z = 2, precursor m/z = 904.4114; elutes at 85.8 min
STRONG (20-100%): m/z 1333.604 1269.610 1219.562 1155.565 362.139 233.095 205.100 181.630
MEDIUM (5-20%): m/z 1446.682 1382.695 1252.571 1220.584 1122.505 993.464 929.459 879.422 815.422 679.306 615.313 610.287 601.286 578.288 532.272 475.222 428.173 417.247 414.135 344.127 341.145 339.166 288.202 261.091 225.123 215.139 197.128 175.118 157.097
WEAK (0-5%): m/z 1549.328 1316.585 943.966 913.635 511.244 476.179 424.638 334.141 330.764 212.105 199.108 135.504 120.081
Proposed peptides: {"TMEINPENSIM(+15.99)DELR": 0.99}
Mods: oxidation on M11
Explained intensity: 78%
Cleavages seen: 12 of 14
Measured neutral mass: 1806.808 Da
Fragment matches: 175.118 = y1, 205.100 = a2, 233.095 = b2, 261.091 = internal ME, 288.202 = y2, 334.141 = a3, 341.145 = internal NPE, 344.127 = b3-H2O, 362.139 = b3, 417.247 = y3, 475.222 = b4, 532.272 = y4, 578.288 = y10-CH4SO^2+, 610.287 = y10^2+, 615.313 = y5-CH4SO, 679.306 = y5, 815.422 = y7-CH4SO, 879.422 = y7, 993.464 = y8, 1122.505 = y9, 1155.565 = y10-CH4SO, 1219.562 = y10, 1269.610 = y11-CH4SO, 1316.585 = y11-NH3, 1333.604 = y11, 1382.695 = y12-CH4SO, 1446.682 = y12

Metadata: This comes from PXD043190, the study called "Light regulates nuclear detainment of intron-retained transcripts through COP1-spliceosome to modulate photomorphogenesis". Species: Arabidopsis thaliana. Protease: trypsin. MS instrument: Orbitrap Fusion | fragmentation: HCD.